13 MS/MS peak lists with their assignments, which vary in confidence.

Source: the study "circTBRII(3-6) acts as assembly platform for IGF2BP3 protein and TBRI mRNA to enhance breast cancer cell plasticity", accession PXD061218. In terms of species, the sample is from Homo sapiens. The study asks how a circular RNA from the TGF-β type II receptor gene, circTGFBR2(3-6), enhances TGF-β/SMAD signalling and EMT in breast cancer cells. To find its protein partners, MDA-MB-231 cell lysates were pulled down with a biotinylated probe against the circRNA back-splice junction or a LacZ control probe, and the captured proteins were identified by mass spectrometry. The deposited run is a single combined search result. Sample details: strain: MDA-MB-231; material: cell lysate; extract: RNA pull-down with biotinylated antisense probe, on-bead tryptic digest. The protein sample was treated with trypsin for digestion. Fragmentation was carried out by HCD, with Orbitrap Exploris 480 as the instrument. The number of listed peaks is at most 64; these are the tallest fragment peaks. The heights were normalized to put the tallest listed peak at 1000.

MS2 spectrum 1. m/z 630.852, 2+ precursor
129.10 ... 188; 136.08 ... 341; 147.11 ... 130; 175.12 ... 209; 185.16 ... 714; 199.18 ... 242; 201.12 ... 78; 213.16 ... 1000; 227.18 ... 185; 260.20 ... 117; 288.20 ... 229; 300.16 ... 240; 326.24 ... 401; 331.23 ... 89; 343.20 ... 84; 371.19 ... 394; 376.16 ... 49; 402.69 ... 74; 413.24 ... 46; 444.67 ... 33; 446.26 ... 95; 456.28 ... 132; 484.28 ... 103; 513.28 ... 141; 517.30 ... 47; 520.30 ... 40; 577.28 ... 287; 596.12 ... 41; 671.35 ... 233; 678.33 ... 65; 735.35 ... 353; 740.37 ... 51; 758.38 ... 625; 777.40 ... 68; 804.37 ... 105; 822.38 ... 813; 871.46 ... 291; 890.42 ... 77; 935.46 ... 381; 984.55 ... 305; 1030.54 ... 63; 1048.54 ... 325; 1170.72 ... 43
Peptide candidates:
- VILLSGTPAM[+15.9949]SR 95%
Calculated mass: 1259.6908 Da
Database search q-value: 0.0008
Explained peaks:
213.16	b2
822.38	y8
185.16	a2
758.38	y8-CH4SO
326.24	b3
935.46	y9
735.35	y7
1048.54	y10
984.55	y10-CH4SO
871.46	y9-CH4SO
577.28	y5
199.18	int. IL-CO
671.35	y7-CH4SO
175.12	y1
227.18	int. IL
513.28	y5-CH4SO
804.37	y8-H2O
201.12	int. LS
402.69	y8-H2O(2+)
678.33	y6
1030.54	y10-H2O

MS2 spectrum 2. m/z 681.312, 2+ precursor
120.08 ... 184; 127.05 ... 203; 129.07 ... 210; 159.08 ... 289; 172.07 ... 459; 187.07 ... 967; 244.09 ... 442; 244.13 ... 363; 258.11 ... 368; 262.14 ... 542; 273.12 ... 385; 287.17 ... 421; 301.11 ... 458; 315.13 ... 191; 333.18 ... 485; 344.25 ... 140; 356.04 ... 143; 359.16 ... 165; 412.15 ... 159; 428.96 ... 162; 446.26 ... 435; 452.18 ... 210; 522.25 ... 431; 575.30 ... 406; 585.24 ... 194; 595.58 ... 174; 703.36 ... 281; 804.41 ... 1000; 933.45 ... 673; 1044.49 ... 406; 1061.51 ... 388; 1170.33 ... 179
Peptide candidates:
- GGGEQETQELAS[+27.9949]K 90%
Calculated mass: 1360.6107 Da
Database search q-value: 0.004
Explained peaks:
804.41	y7
187.07	int. GE
933.45	y8
262.14	y2
333.18	y3
172.07	b3
301.11	b4
244.09	int. GGE
446.26	y4
522.25	y9-H2O(2+)
575.30	y5
1044.49	y9-NH3
1061.51	y9
273.12	a4
258.11	int. EQ
244.13	y2-H2O
159.08	int. GE-CO
703.36	y6
315.13	int. GEQ
359.16	int. QET
412.15	b5-NH3

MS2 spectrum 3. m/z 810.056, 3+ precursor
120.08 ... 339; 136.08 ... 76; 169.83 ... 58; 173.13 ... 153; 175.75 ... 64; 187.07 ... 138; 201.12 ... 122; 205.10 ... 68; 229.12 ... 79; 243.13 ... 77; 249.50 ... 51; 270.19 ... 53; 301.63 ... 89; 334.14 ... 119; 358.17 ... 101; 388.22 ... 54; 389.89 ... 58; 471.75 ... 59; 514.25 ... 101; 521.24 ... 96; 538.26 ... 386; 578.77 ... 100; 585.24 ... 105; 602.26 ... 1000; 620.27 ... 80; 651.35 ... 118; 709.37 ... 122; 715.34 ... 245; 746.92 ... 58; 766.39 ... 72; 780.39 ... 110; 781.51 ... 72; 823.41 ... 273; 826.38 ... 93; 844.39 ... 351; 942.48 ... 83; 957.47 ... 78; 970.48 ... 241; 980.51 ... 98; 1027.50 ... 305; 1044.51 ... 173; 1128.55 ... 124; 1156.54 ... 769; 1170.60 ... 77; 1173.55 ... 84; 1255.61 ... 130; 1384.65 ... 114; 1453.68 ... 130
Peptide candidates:
- IREYFGGFGEVESIELPM[+15.9949]D[-18.0106]NK 85%
Calculated mass: 2427.1417 Da
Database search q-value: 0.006
Explained peaks:
602.26	y5
1156.54	b10
538.26	y5-CH4SO
844.39	y7
120.08	imm. F
1027.50	b9
823.41	b7
715.34	y6
970.48	b8
1044.51	y9
173.13	int. SI-CO
187.07	int. GE
1255.61	b11
1453.68	b13-H2O
1128.55	a10
201.12	int. SI
709.37	b5
334.14	int. FGE
651.35	y6-CH4SO
1384.65	b12
780.39	y7-CH4SO
585.24	y5-NH3
358.17	y3
514.25	b9(2+)
578.77	b10(2+)
980.51	y9-CH4SO
826.38	y7-H2O
301.63	y5(2+)
1173.55	y10
942.48	a8
229.12	int. EV
957.47	y8
243.13	int. IE
136.08	imm. Y
766.39	b6
205.10	int. FG
270.19	b2

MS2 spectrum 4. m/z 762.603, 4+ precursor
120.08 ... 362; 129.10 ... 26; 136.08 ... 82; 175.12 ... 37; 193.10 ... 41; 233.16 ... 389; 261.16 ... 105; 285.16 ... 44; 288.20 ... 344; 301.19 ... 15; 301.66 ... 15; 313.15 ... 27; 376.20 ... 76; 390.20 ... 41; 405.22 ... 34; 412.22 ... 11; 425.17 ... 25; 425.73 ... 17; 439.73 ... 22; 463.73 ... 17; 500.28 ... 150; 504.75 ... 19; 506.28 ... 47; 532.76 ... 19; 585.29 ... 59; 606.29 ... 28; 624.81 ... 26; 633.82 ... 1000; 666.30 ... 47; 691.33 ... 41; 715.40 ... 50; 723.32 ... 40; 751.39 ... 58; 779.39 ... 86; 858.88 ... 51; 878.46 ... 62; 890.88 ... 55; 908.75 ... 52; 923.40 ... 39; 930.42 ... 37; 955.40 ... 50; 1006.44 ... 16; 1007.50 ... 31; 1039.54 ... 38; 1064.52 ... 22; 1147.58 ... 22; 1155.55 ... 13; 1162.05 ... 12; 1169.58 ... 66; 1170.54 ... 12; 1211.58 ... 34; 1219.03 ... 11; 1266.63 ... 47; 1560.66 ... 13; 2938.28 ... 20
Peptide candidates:
- FLPGHLGM[+15.9949]GLVEGYDSMGYEM[+31.9898]SKPDLR 65%
- FLP[+15.9949]GHLGMGLVEGYDSMGYEM[+31.9898]SKPDLR 25%
These differ only in where the modification sits.
Explained peaks for the first candidate:
233.16	a2
120.08	imm. F
288.20	y2
500.28	y4
261.16	b2
136.08	imm. Y
890.88	y15(2+)
715.40	y6
955.40	y16(2+)
723.32	y12(2+)
1039.54	b10
175.12	y1
930.42	b18-H2O(2+)
405.22	int. LPGH
463.73	b9(2+)
1560.66	y13
1170.54	y9

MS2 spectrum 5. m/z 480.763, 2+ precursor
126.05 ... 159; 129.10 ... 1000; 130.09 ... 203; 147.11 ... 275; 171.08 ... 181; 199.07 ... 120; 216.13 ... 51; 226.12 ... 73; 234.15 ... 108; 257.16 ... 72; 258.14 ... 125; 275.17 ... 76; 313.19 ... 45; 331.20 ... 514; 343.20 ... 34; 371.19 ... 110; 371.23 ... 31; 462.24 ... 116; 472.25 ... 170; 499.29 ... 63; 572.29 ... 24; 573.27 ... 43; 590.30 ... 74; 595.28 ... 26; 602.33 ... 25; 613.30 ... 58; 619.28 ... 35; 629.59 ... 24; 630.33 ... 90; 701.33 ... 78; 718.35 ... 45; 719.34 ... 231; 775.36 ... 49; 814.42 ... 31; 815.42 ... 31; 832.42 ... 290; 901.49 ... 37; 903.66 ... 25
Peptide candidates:
- KLEQMPSK 99%
Calculated mass: 959.5110 Da
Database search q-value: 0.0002
Explained peaks:
129.10	y1-H2O
331.20	y3
832.42	y7
147.11	y1
719.34	y6
130.09	y1-NH3
472.25	prec-NH3(2+)
462.24	y4
371.19	int. LEQ
234.15	y2
630.33	b5
701.33	y6-H2O
590.30	y5
499.29	b4
613.30	b5-NH3
216.13	y2-H2O
313.19	y3-H2O
573.27	y5-NH3
815.42	b7 13C
814.42	b7
371.23	b3

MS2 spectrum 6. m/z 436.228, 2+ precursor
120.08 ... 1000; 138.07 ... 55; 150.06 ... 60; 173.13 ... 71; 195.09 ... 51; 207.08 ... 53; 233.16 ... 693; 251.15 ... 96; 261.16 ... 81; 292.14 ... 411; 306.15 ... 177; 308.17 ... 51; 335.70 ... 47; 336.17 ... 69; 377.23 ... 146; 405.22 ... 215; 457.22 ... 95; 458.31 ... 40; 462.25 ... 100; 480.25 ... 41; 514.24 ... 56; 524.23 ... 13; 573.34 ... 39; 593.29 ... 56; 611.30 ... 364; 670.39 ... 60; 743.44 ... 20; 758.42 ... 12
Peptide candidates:
- FLPGHLGM 99%
Calculated mass: 870.4422 Da
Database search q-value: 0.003
Explained peaks:
120.08	imm. F
233.16	a2
292.14	int. PGH
611.30	y6
405.22	int. LPGH
306.15	y6(2+)
462.25	int. PGHLG
251.15	int. HL
457.22	y4
261.16	b2
150.06	y1
514.24	y5
207.08	y2
195.09	int. GH
308.17	int. GHL

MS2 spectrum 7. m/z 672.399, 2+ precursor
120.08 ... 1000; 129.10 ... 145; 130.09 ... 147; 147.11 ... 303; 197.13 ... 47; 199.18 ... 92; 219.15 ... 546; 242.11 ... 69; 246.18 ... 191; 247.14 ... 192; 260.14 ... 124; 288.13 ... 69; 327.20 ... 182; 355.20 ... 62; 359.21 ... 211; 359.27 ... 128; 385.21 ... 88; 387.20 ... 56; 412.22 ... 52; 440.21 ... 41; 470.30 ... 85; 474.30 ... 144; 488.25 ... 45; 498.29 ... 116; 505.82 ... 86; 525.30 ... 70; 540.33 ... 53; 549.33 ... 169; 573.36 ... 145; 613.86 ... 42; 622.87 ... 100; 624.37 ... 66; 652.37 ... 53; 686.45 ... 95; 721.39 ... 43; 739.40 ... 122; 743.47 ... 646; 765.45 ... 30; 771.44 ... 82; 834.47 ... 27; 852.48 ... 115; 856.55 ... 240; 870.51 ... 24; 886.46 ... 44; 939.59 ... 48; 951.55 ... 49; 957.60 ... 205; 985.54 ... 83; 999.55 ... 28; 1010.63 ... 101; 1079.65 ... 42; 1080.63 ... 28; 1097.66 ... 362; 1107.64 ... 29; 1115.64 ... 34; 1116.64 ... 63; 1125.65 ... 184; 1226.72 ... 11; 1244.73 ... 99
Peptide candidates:
- VFSAT[-18.0106]LGLVDIVK 65%
- VFS[-18.0106]ATLGLVDIVK 15%
These differ only in where the modification sits.
Explained peaks for the first candidate:
120.08	imm. F
743.47	y7
219.15	a2
1097.66	y11
147.11	y1
856.55	y8
247.14	b2
246.18	y2
549.33	y11(2+)
130.09	y1-NH3
129.10	y1-H2O
573.36	y5
474.30	y4
359.27	y3
1010.63	y10
622.87	y12(2+)
1244.73	y12
686.45	y6
385.21	int. GLVD
505.82	y10(2+)
470.30	y9(2+)
985.54	b10
771.44	b8
242.11	int. SAT[-18.0106]
355.20	int. SAT[-18.0106]L
387.20	b4-H2O
540.33	y11-H2O(2+)
939.59	y9
197.13	int. T[-18.0106]L
488.25	b5
1079.65	y11-H2O
613.86	y12-H2O(2+)
870.51	b9
1226.72	y12-H2O

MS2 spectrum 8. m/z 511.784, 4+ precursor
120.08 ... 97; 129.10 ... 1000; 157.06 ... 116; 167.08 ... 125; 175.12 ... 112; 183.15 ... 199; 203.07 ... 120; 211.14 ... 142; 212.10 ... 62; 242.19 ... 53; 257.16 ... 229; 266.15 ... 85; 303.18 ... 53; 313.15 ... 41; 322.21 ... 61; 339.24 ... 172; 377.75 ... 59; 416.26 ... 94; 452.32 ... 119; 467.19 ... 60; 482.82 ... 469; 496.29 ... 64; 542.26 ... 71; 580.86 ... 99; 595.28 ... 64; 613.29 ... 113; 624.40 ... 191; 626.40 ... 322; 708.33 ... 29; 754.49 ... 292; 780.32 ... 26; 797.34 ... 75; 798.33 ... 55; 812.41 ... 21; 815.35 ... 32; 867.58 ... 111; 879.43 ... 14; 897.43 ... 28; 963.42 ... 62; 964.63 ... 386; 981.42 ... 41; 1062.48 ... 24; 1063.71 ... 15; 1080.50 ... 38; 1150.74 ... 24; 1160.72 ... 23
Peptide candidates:
- SDKPNASD[-18.0106]PSVPLKIPLQR 45%
- SDKPNAS[-18.0106]DPSVPLKIPLQR 40%
These differ only in where the modification sits.
Explained peaks for the first candidate:
482.82	y8(2+)
964.63	y8
626.40	y5
754.49	y6
257.16	y4(2+)
183.15	int. PL-CO
624.40	y11(2+)
339.24	int. PLK
211.14	int. PL
203.07	b2
452.32	int. PLKI
613.29	b6
175.12	y1
867.58	y7
416.26	y3
797.34	b8
542.26	b5
595.28	b6-H2O
496.29	y4-NH3
212.10	int. PN
963.42	b10-H2O
322.21	y8(3+)
467.19	int. PNASD[-18.0106]
377.75	y6(2+)
303.18	y2
242.19	int. LK
981.42	b10
313.15	b3-H2O
1080.50	b11
1062.48	b11-H2O
1150.74	y10

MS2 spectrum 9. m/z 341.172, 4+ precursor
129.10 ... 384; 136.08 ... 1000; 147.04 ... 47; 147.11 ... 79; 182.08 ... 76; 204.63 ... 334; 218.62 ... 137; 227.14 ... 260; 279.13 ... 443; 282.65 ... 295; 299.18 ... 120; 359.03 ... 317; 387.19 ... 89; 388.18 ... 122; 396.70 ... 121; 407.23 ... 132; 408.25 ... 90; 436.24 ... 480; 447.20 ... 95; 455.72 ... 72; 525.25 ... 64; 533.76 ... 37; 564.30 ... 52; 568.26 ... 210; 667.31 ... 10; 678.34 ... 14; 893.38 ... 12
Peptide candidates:
- R[+28.0313]GGHQNNYKPY 85%
Calculated mass: 1360.6636 Da
Explained peaks:
136.08	imm. Y
436.24	b4
279.13	y2
282.65	b5(2+)
218.62	b4(2+)
407.23	y3
388.18	b7-NH3(2+)
396.70	b7(2+)
299.18	b3
408.25	a4
182.08	y1
564.30	b5
533.76	b9-NH3(2+)
678.34	b6
667.31	y5-NH3

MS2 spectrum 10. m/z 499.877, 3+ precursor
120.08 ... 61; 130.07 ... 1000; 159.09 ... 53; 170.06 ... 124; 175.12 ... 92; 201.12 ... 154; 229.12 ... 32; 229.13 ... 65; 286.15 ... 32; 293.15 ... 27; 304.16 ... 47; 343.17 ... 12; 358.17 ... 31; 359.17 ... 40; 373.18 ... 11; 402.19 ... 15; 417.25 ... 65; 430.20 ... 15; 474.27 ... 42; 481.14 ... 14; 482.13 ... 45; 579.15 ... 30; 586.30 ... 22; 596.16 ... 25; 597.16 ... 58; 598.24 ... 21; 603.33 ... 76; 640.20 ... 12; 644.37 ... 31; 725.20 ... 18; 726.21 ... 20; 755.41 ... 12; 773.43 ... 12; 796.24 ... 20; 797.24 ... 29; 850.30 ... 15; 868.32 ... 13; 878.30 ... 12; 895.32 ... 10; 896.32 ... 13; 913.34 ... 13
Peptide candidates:
- DLAQDEAVWLER with an iron(III) ion in place of three protons (+52.911 Da) (unlocalised) 90%
Explained peaks:
201.12	a2
175.12	y1
603.33	y4
417.25	y3
159.09	imm. W
304.16	y2
229.12	b2
286.15	y2-H2O
596.16	b5
586.30	y4-NH3
796.24	b7
725.20	b6
773.43	y6

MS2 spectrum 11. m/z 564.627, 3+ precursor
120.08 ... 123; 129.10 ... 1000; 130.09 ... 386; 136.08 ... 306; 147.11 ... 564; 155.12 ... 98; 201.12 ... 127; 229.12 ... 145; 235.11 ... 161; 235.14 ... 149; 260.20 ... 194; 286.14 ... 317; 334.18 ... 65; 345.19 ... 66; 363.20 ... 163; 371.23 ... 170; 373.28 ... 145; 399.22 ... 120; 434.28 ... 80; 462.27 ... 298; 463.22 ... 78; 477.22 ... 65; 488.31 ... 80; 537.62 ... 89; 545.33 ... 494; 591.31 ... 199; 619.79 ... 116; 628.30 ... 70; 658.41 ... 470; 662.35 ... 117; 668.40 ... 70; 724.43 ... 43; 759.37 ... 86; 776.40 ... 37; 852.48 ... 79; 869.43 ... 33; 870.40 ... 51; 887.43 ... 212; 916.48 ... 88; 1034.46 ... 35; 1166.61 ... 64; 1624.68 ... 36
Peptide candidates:
- KAYVEAN[-17.0265]QM[+15.9949]LGDLIK 45%
- KAYVEANQ[-17.0265]M[+15.9949]LGDLIK 25%
These differ only in where the modification sits.
Explained peaks for the first candidate:
129.10	y1-H2O
147.11	y1
545.33	y5
658.41	y6
130.09	y1-NH3
286.14	int. LGD
136.08	imm. Y
462.27	b4
887.43	b8
591.31	b5
260.20	y2
363.20	b3
235.11	int. AY
229.12	int. VE
373.28	y3
201.12	int. VE-CO
399.22	int. LGDL
662.35	b6
916.48	y8-NH3
759.37	b7
488.31	y4
434.28	a4
345.19	b3-H2O
334.18	int. AYV
1166.61	y11-CH4SO
870.40	b8-NH3
1034.46	b9

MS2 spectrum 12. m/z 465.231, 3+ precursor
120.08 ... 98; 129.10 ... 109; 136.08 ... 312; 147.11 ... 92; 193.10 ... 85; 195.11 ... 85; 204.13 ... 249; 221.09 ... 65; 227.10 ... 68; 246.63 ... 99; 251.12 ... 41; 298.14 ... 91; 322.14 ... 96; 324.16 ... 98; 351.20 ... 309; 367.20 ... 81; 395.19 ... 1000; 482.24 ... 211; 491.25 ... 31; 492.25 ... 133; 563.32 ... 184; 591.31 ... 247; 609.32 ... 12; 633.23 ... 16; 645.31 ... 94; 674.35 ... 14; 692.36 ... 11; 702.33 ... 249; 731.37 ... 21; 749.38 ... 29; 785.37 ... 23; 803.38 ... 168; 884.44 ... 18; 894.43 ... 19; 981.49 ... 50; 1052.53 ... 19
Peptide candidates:
- PPEAPVTGYMFGK 99%
Calculated mass: 1392.6748 Da
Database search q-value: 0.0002
Explained peaks:
395.19	b4
136.08	imm. Y
351.20	y3
702.33	y6
204.13	y2
591.31	b6
482.24	y4
563.32	a6
803.38	y7
492.25	b5
129.10	y1-H2O
120.08	imm. F
324.16	b3
322.14	int. TGY
645.31	y5
147.11	y1
298.14	int. PEA
193.10	int. GY-CO
195.11	b2
367.20	a4
227.10	int. PE
221.09	int. GY
981.49	y9-H2O
491.25	y9-H2O(2+)
749.38	b8
785.37	y7-H2O
731.37	b8-H2O
1052.53	y10-H2O
894.43	b9-H2O
884.44	y8-H2O
674.35	b7-H2O
692.36	b7

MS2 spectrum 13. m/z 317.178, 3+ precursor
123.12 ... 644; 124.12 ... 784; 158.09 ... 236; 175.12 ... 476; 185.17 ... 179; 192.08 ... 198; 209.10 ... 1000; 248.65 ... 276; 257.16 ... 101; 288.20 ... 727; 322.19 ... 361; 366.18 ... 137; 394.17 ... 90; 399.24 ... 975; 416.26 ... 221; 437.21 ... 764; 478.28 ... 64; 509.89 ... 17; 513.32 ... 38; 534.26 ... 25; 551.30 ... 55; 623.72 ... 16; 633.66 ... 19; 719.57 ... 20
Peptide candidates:
- AHLDPQLR 99%
Calculated mass: 948.5141 Da
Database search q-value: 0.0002
Explained peaks:
209.10	b2
399.24	y3-NH3
437.21	b4
288.20	y2
175.12	y1
322.19	b3
248.65	y4-NH3(2+)
158.09	y1-NH3
416.26	y3
366.18	int. HLD
257.16	y4(2+)
513.32	y4
534.26	b5